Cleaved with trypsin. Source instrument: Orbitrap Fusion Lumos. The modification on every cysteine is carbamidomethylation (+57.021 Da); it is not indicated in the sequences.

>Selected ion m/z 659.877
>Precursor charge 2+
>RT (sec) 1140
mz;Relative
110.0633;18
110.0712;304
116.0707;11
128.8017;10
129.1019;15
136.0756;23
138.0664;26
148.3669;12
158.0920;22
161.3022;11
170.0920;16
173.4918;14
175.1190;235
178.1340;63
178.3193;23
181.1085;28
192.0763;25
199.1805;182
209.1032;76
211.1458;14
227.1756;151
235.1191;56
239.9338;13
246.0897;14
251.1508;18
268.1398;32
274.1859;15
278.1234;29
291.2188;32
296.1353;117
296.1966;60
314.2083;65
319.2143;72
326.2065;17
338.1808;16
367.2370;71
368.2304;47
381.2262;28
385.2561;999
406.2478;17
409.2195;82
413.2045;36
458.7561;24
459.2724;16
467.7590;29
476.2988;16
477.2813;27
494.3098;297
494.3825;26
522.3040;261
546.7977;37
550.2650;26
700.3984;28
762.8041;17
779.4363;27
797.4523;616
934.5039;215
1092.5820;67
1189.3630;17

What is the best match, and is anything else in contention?
ILSAHPTVDPLR, almost certain, 99%

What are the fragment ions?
[(110.07, "imm H"), (158.09, "y1-NH3"), (175.12, "y1"), (181.11, "AH-CO internal"), (199.18, "a2"), (209.10, "AH internal"), (211.15, "PL internal"), (227.18, "b2"), (235.12, "HP internal"), (278.12, "SAH-H2O internal"), (296.14, "SAH internal"), (296.20, "b3-H2O"), (314.21, "b3"), (367.24, "b4-H2O"), (368.23, "y3-NH3"), (385.26, "y3"), (409.22, "LSAH internal"), (413.20, "PTVD internal"), (467.76, "b9++"), (494.31, "a5"), (522.30, "b5"), (546.80, "y10++"), (700.40, "y6"), (779.44, "y7-H2O"), (797.45, "y7"), (934.50, "b9"), (1092.58, "y10")]